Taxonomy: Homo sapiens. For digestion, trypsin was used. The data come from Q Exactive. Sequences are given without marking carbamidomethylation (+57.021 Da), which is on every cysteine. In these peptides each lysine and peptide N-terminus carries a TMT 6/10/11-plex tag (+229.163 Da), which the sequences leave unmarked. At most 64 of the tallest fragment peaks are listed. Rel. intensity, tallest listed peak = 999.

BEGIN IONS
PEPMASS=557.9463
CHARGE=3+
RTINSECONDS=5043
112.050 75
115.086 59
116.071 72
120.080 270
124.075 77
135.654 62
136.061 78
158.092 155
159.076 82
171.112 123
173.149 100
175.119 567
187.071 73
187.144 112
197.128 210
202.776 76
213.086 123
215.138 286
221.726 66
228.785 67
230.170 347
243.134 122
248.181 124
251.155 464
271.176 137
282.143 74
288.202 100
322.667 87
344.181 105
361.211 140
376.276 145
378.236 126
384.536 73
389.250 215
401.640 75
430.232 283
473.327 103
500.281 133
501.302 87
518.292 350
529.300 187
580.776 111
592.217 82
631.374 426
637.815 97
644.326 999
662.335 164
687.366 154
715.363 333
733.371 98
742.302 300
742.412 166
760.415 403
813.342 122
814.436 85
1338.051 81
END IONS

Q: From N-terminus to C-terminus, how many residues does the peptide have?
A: 12 residues in total.

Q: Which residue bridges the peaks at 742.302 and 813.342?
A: Between the peaks lies a gap of 71.040, matching alanine (A), for which the residue mass is 71.037.

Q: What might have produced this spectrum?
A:
  MS(ph)VDAVEIETLR | high, 99%

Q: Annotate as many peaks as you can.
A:
644.326  b4-H3PO4
175.119  y1
631.374  y5
760.415  y6
518.292  y4
230.170  tag ion
715.363  b5-H3PO4
742.302  b4
215.138  internal TL
430.232  b2-H3PO4
389.250  y3
197.128  internal TL-H2O
529.300  b3-H3PO4
742.412  y6-H2O
158.092  y1-NH3
361.211  b1
271.176  y2-NH3
500.281  y4-H2O
171.112  internal AV
813.342  b5
243.134  internal EI
187.144  internal TL-CO
344.181  internal IET
288.202  y2
814.436  b6-H3PO4
159.076  internal DA-CO
187.071  internal DA

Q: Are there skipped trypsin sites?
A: None were missed.